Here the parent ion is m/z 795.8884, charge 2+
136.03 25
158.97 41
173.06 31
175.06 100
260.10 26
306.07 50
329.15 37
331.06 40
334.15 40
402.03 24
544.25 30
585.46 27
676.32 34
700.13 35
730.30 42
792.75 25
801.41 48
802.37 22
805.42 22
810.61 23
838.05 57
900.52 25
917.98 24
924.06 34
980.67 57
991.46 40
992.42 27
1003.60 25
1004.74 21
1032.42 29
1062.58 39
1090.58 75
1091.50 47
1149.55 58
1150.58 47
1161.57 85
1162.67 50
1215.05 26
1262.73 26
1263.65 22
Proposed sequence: ASGDVASCVAWLQQR
How sure: high, 99%
Also possible: nothing close
Modifications: none
Molecular formula: C67H107N21O22S
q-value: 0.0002
Protein: Spermatogenesis-associated protein 2-like protein (Spata2l, Q8BNN1)
Location: 188-202
Order not shown by the fragments: A1-D4, L12-Q14
Fragment ions: 175.06 (y(1) +R), 544.25 (y(4) +LQQ), 730.30 (y(5) +W), 801.41 (y(6) +A), 900.52 (y(7) +V), 1003.60 (y(8) +C), 1090.58 (y(9) +S), 1161.57 (y(10) +A), 331.06 (b(4)), 402.03 (a(5)), 802.37 (y(6)+i), 1091.50 (y(9)+i), 1162.67 (y(10)+i)

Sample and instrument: This one is from Mus musculus. Proteins were digested with trypsin. The mass spectrometer used was Orbitrap Fusion, with HCD as the fragmentation method. MS2 resolution: low (0.5 m/z tolerance).